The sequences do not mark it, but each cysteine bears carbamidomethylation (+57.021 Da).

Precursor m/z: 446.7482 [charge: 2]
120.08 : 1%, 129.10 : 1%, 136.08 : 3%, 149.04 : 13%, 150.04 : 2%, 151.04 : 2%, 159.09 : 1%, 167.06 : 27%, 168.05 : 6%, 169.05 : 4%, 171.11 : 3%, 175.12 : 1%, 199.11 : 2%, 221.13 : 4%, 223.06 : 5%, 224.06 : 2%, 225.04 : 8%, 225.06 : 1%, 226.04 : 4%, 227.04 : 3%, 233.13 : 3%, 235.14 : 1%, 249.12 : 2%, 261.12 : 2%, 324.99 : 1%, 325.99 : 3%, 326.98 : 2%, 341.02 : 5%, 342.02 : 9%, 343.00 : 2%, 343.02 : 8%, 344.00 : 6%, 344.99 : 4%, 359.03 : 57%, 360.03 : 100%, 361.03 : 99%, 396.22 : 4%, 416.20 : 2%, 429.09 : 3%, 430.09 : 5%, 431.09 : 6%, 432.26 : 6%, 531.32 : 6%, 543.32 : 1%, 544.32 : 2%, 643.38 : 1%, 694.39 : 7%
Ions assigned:
175.12	y1
432.26	y4
531.32	y5
694.39	y6
396.22	y7++
199.11	b2
171.11	a2
136.08	Imm-Y
Assignment: TPYVSLGR [good]
Calculated mass: 891.4814 Da
Precursor error: +0.5 ppm
Share of listed intensity explained: 7%
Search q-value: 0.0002
Protein: Ca2-dependent lipid-binding protein CLB1/vesicle protein vp115/Granuphilin A, contains C2 domain (A0A0F7SPG2)
Protein positions: 837-844
Organism: Phaffia rhodozyma
Residues the ladder does not order: S5-G7

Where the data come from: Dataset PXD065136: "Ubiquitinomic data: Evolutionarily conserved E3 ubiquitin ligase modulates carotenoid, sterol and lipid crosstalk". This one is from Phaffia rhodozyma. The sample: strain: CBS 6938; material: cells; time: 12 h culture; extract: K-ε-GG ubiquitin remnant peptide enrichment. Digested with trypsin. Data were collected with HCD fragmentation on Q Exactive HF-X.